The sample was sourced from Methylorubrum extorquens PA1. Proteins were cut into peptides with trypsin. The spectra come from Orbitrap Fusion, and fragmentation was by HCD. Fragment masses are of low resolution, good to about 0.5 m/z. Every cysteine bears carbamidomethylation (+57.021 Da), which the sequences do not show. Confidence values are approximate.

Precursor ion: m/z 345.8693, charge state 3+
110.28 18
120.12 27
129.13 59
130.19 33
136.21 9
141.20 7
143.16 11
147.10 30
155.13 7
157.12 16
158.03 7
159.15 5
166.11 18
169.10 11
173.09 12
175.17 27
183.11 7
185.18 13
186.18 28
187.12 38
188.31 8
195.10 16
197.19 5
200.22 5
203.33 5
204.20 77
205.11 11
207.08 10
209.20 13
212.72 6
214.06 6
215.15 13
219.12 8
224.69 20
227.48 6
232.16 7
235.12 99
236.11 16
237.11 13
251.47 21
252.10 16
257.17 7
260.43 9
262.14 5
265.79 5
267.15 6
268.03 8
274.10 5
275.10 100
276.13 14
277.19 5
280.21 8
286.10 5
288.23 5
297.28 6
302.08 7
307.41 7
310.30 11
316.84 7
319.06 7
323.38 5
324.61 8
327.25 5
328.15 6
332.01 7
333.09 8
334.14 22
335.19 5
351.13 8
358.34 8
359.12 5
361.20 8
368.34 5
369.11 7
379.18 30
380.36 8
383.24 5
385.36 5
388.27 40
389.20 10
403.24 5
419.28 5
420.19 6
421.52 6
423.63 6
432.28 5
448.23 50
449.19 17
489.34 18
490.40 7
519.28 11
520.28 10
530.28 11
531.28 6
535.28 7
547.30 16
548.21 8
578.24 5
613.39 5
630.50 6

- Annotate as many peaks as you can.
  129.13 y1-H2O
147.10 y1
187.12 y2-NH3
204.20 y2
207.08 a2
224.69 b4^2
235.12 b2
275.10 y3
334.14 b3
388.27 y4
389.20 y4 13C
448.23 b4
449.19 b4 13C
489.34 y5
490.40 y5 13C
547.30 b5
548.21 b5 13C

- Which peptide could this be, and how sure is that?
  PHVNVTIAGK
Posterior probability: 99%

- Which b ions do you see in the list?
  b2, b3, b4 and b5.